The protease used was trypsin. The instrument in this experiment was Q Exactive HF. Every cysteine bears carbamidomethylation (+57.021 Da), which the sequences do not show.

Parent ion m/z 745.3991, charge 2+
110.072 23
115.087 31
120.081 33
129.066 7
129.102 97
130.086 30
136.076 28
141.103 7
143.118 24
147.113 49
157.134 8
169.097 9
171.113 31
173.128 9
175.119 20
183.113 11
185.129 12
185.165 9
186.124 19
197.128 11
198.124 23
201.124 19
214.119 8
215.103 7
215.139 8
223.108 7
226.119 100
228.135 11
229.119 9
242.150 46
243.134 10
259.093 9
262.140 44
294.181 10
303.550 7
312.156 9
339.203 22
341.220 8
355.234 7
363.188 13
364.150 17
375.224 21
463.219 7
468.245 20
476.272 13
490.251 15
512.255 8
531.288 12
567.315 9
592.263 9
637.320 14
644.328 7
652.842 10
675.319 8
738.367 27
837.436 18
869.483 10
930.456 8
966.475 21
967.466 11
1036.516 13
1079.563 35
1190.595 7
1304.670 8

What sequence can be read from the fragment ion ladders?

Neutral precursor mass: 1488.784 Da, from m/z 745.3991 at charge 2+.

y ladder as read from the C-terminus, with water plus a proton (19.018) as the base:
y1 147.113: +128.095 = K
y2 262.140: +115.027 = D
y3 375.224: +113.084 = L/I
y4 490.251: +115.027 = D
y5 637.320: +147.069 = F
y6 738.367: +101.047 = T
y7 837.436: +99.069 = V
y8 966.475: +129.039 = E
y9 1079.563: +113.088 = L/I
y11 1304.670: +225.107 = tentatively P + Q, order unknown
MH+ - last y ion: 185.12 = tentatively G + K, order unknown

What the steps support is {185.12}{225.107}LEVTFDLDK; they leave the rest open. Each L may be isoleucine.

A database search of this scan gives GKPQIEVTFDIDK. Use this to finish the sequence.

The gap of 185.12 is GK, calculated 185.116.
The gap of 225.107 is PQ, calculated 225.111.
Whole peptide: calculated 1488.782 Da, measured 1488.784.

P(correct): 0.99
Labelled peaks: imm(F) 120.081 | y1-H2O 129.102 | y1-NH3 130.086 | y1 147.113 | b2-NH3 169.097 | b2 186.124 | y2 262.140 | PQI internal 339.203 | TFD internal 364.150 | y3 375.224 | VTFD internal 463.219 | PQIE internal 468.245 | y4 490.251 | PQIEV internal 567.315 | y5 637.320 | y11-NH3(2+) 644.328 | y11(2+) 652.842 | y6 738.367 | y7 837.436 | y8 966.475 | y9 1079.563 | y10-NH3 1190.595 | y11 1304.670